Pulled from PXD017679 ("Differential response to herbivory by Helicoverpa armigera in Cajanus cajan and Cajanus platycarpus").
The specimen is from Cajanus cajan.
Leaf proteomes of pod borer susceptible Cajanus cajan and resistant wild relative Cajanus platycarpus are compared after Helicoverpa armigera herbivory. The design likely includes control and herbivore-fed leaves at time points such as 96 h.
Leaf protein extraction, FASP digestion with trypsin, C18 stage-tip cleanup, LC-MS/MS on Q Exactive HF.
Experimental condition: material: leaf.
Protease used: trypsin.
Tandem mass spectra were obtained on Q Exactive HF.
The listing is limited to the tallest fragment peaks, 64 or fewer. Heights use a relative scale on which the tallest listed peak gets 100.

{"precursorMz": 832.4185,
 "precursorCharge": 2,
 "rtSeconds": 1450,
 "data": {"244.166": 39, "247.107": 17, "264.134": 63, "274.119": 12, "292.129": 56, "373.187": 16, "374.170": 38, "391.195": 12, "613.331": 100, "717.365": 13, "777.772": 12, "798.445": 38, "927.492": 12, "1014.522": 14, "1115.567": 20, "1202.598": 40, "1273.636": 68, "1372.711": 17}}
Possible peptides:
* QYVASTSEGKPASNPK, probability 99%
Calculated monoisotopic mass: 1662.8213 Da; Error: +0.7 ppm; Cleavages seen: 9 of 15; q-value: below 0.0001; Precursor neutral mass: 1662.822 Da
Labelled peaks: 613.331 y6 | 1273.636 y13 | 264.134 a2 | 292.129 b2 | 1202.598 y12 | 244.166 y2 | 798.445 y8 | 374.170 b3-NH3 | 1115.567 y11 | 1372.711 y14 | 373.187 b3-H2O | 1014.522 y10 | 391.195 b3 | 927.492 y9 | 274.119 b2-H2O